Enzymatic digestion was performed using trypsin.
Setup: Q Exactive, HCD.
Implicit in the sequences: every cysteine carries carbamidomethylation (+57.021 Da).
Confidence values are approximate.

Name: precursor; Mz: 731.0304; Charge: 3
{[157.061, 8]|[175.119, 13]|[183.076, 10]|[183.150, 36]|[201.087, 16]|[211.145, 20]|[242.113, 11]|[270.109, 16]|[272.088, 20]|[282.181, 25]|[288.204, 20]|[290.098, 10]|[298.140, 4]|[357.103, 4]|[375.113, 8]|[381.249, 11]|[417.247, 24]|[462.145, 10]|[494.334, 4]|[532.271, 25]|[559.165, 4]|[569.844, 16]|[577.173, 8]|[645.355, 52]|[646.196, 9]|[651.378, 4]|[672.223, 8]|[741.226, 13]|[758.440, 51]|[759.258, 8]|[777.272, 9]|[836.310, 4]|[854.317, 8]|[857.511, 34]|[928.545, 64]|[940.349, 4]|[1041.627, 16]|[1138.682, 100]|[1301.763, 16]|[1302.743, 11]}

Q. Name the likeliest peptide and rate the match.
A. [Acetyl]-ASSDGDDSLYPIAVLIDELR [99%]

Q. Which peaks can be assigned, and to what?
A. 175.119 y1; 288.204 y2; 417.247 y3; 532.271 y4; 645.355 y5; 758.440 y6; 857.511 y7; 928.545 y8; 1041.627 y9; 1138.682 y10; 569.844 y10(2+); 1301.763 y11; 651.378 y11(2+); 201.087 b2; 183.076 b2-18; 270.109 b3-18; 183.150 int PI-28; 211.145 int PI; 272.088 int SSD-18; 282.181 int PIA; 290.098 int SSD; 375.113 int SDGD; 381.249 int PIAV; 494.334 int PIAVL

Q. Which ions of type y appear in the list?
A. y1, y2, y3, y4, y5, y6, y7, y8, y9, y10 and y11.

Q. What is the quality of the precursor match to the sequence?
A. Taking 731.0303 as the calculated m/z, the error equals +0.1 ppm.

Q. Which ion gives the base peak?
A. m/z 1138.682 is assigned as y10, that is, the last 10 residues (PIAVLIDELR), charge 1+.

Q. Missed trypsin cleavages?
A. It has none.